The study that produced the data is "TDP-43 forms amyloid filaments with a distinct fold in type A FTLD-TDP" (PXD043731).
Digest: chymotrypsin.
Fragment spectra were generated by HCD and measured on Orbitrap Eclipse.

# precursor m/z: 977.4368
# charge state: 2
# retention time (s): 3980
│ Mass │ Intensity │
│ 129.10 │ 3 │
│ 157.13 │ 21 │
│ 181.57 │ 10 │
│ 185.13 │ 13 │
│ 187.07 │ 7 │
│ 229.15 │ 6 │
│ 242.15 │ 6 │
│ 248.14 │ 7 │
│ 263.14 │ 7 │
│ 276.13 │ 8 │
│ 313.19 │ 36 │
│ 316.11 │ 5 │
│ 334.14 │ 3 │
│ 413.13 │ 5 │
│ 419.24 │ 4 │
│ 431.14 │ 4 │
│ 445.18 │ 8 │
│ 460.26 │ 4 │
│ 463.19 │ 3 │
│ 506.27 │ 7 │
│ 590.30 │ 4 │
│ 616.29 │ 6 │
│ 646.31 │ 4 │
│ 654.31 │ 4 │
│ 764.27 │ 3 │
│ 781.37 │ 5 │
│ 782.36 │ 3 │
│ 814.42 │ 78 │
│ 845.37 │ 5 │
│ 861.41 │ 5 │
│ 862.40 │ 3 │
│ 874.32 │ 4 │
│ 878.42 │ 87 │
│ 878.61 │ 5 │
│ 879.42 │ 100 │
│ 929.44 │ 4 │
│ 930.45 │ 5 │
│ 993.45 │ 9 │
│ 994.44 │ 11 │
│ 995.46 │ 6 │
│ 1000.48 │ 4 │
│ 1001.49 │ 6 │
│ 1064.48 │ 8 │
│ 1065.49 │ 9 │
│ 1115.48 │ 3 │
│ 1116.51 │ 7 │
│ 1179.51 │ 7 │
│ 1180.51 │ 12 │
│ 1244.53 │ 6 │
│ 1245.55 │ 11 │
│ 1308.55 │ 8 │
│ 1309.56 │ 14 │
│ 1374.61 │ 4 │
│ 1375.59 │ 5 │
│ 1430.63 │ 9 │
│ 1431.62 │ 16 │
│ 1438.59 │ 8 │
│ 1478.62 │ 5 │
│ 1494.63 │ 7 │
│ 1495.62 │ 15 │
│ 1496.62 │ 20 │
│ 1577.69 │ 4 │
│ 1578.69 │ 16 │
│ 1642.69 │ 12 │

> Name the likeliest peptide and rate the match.
1) ALQFGEEDADPGAM[Oxidation]SRPF: 99%

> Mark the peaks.
- 157.13: a2
- 185.13: b2
- 263.14: y2
- 313.19: b3
- 316.11: internal-GEE
- 334.14: internal-FGE
- 419.24: y3
- 460.26: b4
- 506.27: y4
- 616.29: internal-PGAM[Oxidation]SR
- 646.31: b6
- 781.37: y7
- 814.42: y8-CH4SO
- 878.42: y8
- 929.44: y9-CH4SO
- 993.45: y9
- 994.44: y9 isotope
- 1000.48: y10-CH4SO
- 1064.48: y10
- 1065.49: y10 isotope
- 1179.51: y11
- 1308.55: y12
- 1494.63: y14
- 1577.69: y15-CH4SO

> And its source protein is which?
Proteasome subunit alpha type-5 (PSMA5, P28066), residues 120 to 137.

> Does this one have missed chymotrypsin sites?
2 in total, after L2 and F4.

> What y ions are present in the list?
y2, y3, y4, y7, y8, y9, y10, y11, y12 and y14.